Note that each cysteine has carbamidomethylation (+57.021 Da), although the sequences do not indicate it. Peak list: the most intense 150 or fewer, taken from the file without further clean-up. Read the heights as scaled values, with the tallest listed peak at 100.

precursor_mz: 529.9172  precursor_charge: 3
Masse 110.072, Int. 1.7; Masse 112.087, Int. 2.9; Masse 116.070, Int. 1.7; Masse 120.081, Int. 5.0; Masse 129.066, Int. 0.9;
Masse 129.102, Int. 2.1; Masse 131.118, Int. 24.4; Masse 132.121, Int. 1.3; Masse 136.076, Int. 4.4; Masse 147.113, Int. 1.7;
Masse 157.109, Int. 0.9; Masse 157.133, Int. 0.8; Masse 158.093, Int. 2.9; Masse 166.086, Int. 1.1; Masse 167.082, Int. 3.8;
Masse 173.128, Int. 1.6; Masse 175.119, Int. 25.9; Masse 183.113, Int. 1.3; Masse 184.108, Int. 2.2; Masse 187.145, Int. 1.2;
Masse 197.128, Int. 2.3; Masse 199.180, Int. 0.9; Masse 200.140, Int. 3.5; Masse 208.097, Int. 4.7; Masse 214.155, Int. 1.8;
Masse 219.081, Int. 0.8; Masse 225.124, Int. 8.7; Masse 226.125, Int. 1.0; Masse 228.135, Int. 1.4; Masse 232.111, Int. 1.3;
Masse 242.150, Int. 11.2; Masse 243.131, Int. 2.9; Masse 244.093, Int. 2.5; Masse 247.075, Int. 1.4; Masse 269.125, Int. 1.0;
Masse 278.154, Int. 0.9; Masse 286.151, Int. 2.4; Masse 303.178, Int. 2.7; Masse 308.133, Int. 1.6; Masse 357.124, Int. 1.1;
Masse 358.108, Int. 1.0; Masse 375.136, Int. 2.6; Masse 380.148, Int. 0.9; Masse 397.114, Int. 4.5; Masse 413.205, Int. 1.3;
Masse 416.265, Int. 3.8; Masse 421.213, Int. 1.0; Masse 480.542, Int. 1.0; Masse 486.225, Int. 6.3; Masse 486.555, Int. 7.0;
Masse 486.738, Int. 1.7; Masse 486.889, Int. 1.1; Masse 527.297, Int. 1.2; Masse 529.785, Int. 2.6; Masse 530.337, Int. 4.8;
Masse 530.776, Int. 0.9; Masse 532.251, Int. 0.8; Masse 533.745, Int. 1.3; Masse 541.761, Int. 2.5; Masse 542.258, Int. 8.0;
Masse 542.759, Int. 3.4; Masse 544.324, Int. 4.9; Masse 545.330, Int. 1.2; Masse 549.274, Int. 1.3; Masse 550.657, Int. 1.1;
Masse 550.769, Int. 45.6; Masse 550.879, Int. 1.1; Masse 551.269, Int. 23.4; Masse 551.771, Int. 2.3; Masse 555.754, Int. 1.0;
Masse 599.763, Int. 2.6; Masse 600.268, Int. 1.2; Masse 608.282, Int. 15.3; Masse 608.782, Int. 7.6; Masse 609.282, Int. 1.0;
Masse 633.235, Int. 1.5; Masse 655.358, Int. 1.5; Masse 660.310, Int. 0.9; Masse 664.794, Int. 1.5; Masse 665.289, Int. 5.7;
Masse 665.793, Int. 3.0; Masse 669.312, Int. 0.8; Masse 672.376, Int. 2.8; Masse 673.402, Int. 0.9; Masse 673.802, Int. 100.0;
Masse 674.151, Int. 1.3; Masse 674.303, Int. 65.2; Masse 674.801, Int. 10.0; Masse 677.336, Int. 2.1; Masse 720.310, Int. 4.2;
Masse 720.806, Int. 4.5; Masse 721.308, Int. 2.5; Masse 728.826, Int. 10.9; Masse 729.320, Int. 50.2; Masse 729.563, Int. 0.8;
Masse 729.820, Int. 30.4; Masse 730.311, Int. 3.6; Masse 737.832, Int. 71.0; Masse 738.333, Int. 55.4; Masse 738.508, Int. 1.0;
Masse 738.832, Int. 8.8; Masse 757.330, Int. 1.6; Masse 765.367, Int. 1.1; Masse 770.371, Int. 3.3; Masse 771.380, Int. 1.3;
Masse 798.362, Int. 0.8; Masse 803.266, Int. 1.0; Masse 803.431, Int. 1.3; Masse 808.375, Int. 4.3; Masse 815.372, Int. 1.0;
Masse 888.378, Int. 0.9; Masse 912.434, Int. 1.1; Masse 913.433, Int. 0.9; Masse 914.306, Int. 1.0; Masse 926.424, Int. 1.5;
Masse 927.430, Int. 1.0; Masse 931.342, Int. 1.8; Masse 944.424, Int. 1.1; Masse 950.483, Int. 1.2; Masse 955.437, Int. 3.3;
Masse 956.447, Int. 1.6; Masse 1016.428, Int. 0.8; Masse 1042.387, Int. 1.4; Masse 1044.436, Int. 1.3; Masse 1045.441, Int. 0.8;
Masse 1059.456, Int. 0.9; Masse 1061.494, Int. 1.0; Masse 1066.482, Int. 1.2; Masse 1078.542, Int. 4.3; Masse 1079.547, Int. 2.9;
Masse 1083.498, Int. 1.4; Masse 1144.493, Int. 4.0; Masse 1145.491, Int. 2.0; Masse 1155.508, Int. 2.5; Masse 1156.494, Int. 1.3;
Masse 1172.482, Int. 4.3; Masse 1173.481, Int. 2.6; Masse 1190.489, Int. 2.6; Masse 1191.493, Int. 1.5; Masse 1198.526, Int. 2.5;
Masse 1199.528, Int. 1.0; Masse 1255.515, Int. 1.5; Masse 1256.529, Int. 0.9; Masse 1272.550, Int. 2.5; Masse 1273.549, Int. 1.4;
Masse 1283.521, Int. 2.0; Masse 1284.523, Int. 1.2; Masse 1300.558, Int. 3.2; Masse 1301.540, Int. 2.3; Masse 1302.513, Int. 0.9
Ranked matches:
1. IQMDQFMQQLQR with a sodium ion in place of a proton (+21.982 Da); the site is not settled [highly likely]
Neutral mass: 1586.730 Da
Ions assigned:
y1 175.119
y2 303.178
y3 416.265
y4 544.324
y5 672.376
y6 803.431
y7 950.483
y8 1078.542
y9^2 608.282
y10^2 673.802
y11^2 737.832
b2 242.150
b8 1044.436
b9 1172.482
y1-18 157.109
y1-17 158.093
y2-17 286.151
y4-17 527.297
y5-17 655.358
y9-17 1198.526
y9-17^2 599.763
y10-18^2 664.794
y10-17^2 665.289
y11-18^2 728.826
y11-17^2 729.320
b2-17 225.124
a2 214.155
a8 1016.428
a9 1144.493
internal QMD(+21.98) 397.114
R-17 immonium 112.087
F immonium 120.081
b2-17+i 226.125
y4+i 545.330
y9-17^2+i 600.268
y9^2+i 608.782
y9^2+2i 609.282
y10-17^2+i 665.793
y10^2+i 674.303
y10^2+2i 674.801
y11-17^2+i 729.820
y11^2+i 738.333
y11^2+2i 738.832
b8+i 1045.441
y8+i 1079.547
a9+i 1145.491
b9+i 1173.481
y9-17+i 1199.528

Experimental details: Sample species: Homo sapiens. Sample conditions: material: integrin adhesion complexes from keratinocytes; time: 72 h culture; extract: DTBP-crosslinked integrin adhesion complex isolation, in-gel trypsin digestion. Proteins were proteolysed with trypsin. MS instrument: Q Exactive HF.